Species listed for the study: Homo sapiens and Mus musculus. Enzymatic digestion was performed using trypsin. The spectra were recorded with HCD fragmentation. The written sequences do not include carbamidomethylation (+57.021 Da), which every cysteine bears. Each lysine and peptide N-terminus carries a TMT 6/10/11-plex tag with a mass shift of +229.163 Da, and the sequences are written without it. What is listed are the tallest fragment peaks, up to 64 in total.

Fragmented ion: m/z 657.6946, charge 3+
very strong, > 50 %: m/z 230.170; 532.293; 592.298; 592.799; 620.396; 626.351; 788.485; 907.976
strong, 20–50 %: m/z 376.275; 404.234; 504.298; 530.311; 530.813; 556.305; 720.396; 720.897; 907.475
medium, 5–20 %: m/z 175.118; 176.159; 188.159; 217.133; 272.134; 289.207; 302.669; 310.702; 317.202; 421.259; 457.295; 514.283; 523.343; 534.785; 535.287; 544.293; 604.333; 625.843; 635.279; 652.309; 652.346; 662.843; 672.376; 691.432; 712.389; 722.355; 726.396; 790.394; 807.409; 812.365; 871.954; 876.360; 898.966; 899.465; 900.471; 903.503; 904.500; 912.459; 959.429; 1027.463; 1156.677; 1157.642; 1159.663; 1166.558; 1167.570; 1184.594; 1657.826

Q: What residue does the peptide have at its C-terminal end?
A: K, that is, lysine.

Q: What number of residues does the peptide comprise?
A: The peptide has 14 residues.

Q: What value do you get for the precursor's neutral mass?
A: 1970.062 Da, obtained as 3 × (m/z − 1.00728).

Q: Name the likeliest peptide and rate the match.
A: SSQPPADRDPAPFK (confident)

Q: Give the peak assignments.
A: 230.170 whole tag, 272.134 internal DR, 289.207 a1, 310.702 y3^2+, 317.202 b1, 376.275 y1, 404.234 b2, 504.298 a3, 514.283 b3-H2O, 523.343 y2, 530.311 y7^2+, 530.813 y7^2+ isotope, 532.293 b3, 534.785 b8^2+, 592.298 b9^2+, 592.799 b9^2+ isotope, 620.396 y3, 691.432 y4, 720.396 y11^2+, 720.897 y11^2+ isotope, 726.396 b5, 788.485 y5, 912.459 b7, 1166.558 b9-NH3, 1167.570 b9-NH3 isotope

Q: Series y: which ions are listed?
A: y1, y2, y3, y4, y5, y7 and y11.

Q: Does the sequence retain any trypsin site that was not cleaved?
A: Uncut after R8; total 1.

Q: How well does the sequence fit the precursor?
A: The error is -0.4 ppm, given a calculated m/z of 657.6948.

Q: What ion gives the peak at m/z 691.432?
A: The annotation at m/z 691.432 is y4, which stands for the last 4 residues (APFK), charge 1+.